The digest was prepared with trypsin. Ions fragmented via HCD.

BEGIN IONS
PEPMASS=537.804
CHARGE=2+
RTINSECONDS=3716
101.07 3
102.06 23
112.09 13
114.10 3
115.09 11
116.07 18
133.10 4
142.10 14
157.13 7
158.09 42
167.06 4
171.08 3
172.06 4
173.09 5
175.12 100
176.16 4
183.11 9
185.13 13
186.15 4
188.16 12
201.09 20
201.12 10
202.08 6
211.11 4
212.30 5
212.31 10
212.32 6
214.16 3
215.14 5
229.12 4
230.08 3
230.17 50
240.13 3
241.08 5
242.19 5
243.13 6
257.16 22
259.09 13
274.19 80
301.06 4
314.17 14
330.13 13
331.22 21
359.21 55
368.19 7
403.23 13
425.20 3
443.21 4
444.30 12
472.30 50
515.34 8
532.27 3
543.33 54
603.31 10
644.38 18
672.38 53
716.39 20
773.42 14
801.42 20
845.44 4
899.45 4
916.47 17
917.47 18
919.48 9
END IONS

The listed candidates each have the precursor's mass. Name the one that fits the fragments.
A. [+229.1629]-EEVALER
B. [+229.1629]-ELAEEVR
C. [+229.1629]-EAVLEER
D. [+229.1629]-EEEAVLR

B: [+229.1629]-ELAEEVR.

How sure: 99%
Peak identities: y1 = 175.12 | y2 = 274.19 | y3 = 403.23 | y4 = 532.27 | y5 = 603.31 | y6 = 716.39 | b1 = 359.21 | b2 = 472.30 | b3 = 543.33 | b4 = 672.38 | b5 = 801.42 | y1-NH3 = 158.09 | y2-NH3 = 257.16 | a1 = 331.22 | a2 = 444.30 | a3 = 515.34 | a4 = 644.38 | a5 = 773.42 | internal-LA-CO = 157.13 | internal-AE-CO = 173.09 | internal-LA = 185.13 | internal-AE = 201.09 | internal-EV-CO = 201.12 | internal-EV-H2O = 211.11 | internal-EV = 229.12 | internal-EE-H2O = 241.08 | internal-EE = 259.09 | internal-LAE = 314.17 | internal-AEE = 330.13 | internal-LAEE = 443.21 | immonium E = 102.06 | immonium R-NH3 = 112.09 | cleaved tag = 230.17